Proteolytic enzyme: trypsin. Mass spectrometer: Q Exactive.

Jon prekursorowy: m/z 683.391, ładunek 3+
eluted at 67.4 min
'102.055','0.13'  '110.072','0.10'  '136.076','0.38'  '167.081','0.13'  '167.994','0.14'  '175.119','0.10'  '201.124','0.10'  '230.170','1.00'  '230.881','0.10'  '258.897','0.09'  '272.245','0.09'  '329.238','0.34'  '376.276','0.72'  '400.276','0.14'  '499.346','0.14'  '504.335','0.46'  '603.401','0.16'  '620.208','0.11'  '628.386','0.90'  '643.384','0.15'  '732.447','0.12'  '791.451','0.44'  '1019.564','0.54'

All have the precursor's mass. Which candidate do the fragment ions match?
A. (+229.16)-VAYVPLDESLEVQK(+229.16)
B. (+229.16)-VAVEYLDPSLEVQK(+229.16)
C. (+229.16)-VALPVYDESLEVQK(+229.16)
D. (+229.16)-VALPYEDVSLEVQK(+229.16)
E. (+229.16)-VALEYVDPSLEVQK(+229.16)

Candidate B, (+229.16)-VAVEYLDPSLEVQK(+229.16).

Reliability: confident
Assigned peaks:
  376.28 y1+
  504.34 y2+
  603.40 y3+
  732.45 y4+
  329.24 b1+
  400.28 b2+
  499.35 b3+
  628.39 b4+
  791.45 b5+
  1019.56 b7+
  201.12 internal SL
  102.06 imm E
  136.08 imm Y
  230.17 tag ion